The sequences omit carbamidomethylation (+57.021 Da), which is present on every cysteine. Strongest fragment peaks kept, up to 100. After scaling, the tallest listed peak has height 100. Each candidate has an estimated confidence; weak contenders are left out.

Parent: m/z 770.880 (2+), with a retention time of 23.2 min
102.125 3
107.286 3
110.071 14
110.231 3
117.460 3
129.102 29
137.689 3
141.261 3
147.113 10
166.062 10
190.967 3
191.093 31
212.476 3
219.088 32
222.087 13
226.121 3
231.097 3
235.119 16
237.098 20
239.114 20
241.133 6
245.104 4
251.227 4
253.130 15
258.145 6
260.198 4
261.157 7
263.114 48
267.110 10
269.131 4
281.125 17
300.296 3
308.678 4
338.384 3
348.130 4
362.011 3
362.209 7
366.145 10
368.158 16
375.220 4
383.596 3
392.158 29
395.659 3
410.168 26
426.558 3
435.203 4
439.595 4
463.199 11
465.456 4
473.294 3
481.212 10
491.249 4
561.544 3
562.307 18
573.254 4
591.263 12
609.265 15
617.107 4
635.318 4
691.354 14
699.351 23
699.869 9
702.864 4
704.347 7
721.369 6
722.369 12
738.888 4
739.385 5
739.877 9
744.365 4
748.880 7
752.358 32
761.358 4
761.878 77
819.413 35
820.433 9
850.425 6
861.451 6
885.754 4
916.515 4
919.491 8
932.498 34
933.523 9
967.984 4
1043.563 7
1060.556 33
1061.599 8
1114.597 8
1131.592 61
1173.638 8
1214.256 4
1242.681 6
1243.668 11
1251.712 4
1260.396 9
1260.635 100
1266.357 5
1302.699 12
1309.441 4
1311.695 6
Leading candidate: [Acetyl]-THEAQIQEMRQK
Assignment confidence: 0.99
Molecular formula: C63H105N21O22S | Cleavages seen: 9 of 11 | Protein's organism: Homo sapiens | Observed mass: 1539.745 Da | Order not shown by the fragments: M9-Q11
Annotation:
y1+: 147.113
y4+: 562.307
y5+: 691.354
y6+: 819.413
y7+: 932.498
y8+: 1060.556
y9+: 1131.592
y10+: 1260.635
y11++: 699.351
b2+: 281.125
b3+: 410.168
b5+: 609.265
y1-H2O+: 129.102
y2-NH3+: 258.145
b2-H2O+: 263.114
b3-H2O+: 392.158
b4-H2O+: 463.199
a2+: 253.130
p-H2O++: 761.878
HE-CO internal: 239.114
HE internal: 267.110
imm. H: 110.071

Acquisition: This sample is of Homo sapiens origin. Digestion enzyme: trypsin. Fragmentation: HCD.